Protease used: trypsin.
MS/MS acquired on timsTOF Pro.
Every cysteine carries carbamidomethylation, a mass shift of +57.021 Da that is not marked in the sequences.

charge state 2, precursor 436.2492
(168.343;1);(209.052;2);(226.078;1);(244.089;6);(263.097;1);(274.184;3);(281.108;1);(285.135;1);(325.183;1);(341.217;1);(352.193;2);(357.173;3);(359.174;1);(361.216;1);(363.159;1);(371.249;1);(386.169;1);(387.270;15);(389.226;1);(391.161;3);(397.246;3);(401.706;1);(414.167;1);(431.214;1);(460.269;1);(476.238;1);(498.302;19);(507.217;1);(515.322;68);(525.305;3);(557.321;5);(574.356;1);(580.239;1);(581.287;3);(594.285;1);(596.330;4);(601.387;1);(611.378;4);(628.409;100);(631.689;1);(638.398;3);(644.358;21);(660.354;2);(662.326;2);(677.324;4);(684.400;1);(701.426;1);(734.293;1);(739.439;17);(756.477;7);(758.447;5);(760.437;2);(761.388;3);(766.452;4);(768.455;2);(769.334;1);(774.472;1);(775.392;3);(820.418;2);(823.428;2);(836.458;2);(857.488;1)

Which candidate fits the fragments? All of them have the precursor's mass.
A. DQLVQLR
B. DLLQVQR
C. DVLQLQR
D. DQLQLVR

Choice D (DQLQLVR). Matched fragment ions of the b and y series: 5 for A, 1 for B, 1 for C and 7 for D.

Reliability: very high, 99%
Fragment assignments: 628.409 y5+ | 515.322 y4+ | 498.302 y4-NH3+ | 739.439 y6-NH3+ | 387.270 y3+ | 756.477 y6+ | 244.089 b2+ | 611.378 y5-NH3+ | 274.184 y2+ | 357.173 b3+ | 581.287 b5-NH3+ | 341.217 int. QLV | 226.078 b2-H2O+